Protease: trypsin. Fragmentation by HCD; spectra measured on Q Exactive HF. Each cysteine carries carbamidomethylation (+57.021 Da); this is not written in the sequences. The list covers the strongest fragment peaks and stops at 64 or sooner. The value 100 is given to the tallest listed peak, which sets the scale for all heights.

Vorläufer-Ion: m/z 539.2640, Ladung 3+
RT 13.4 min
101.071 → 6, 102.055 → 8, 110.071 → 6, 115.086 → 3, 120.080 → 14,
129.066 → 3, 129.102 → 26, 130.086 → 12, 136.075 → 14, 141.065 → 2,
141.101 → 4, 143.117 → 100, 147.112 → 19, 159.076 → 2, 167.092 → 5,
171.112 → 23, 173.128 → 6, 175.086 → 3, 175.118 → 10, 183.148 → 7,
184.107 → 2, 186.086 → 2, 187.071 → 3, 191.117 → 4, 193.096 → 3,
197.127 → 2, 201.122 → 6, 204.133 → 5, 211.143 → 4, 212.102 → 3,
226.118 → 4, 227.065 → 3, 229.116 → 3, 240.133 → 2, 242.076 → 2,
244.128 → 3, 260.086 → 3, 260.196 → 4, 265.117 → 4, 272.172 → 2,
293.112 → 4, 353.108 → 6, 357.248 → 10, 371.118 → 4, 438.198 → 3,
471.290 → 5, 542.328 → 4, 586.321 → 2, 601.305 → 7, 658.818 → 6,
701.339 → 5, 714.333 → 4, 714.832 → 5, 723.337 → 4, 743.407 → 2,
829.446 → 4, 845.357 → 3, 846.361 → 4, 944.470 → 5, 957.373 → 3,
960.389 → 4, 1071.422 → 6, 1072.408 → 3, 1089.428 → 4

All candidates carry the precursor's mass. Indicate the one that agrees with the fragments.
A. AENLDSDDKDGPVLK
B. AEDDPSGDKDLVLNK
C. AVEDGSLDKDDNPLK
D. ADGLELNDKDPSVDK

Option C, AVEDGSLDKDDNPLK.

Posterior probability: 99%
What each peak is: {"147.11": "y1", "260.20": "y2", "357.25": "y3", "471.29": "y4", "586.32": "y5", "701.34": "y6", "829.45": "y7", "944.47": "y8", "601.31": "y11(2+)", "658.82": "y12(2+)", "723.34": "y13(2+)", "171.11": "b2", "129.10": "y1-H2O", "130.09": "y1-NH3", "714.33": "y13-H2O(2+)", "714.83": "y13-NH3(2+)", "143.12": "a2", "173.13": "int(SL-CO)", "183.15": "int(PL-CO)", "184.11": "int(NP-CO)", "201.12": "int(SL)", "211.14": "int(PL)", "212.10": "int(NP)", "229.12": "int(VE)", "242.08": "int(DGS-H2O)", "244.13": "int(DK)", "260.09": "int(DGS)", "102.06": "imm(E)"}